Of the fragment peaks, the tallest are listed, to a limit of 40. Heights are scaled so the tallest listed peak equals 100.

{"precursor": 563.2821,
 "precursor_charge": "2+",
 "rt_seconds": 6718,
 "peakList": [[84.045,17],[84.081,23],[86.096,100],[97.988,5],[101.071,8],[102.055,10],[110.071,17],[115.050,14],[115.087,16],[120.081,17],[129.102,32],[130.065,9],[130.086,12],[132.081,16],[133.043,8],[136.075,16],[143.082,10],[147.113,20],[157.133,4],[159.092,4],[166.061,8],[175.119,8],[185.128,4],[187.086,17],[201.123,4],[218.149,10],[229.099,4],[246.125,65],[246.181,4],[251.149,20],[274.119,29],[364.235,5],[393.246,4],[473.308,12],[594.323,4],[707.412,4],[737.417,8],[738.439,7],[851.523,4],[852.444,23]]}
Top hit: SWDGLSSFVK
How sure: confident
Alternatives: n/a
Mods: none | Formula: C52H76N12O16 | Mass error: -0.5 ppm | Cleavages seen: 5 of 9 | Source protein: ADP-ribosylation factor GTPase-activating protein 1 (CELE_K02B12.7, P90904) | Protein positions: 270-279 | Order not fixed by the main ion series: S1-W2, G4-S7
Annotation: 147.113 y(1) +K; 246.181 y(2) +V; 393.246 y(3) +F; 737.417 y(7); 852.444 y(8) +D; 274.119 b(2) +SW; 129.102 y(1)-H2O; 130.086 y(1)-NH3; 246.125 a(2); 201.123 int. LS; 84.081 imm(K-NH3); 86.096 imm(L/I); 120.081 imm(F); 159.092 imm(W)

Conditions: Material from Caenorhabditis elegans was analysed. Proteins were subjected to digestion with trypsin. Fragment spectra were generated by HCD and measured on Q Exactive HF.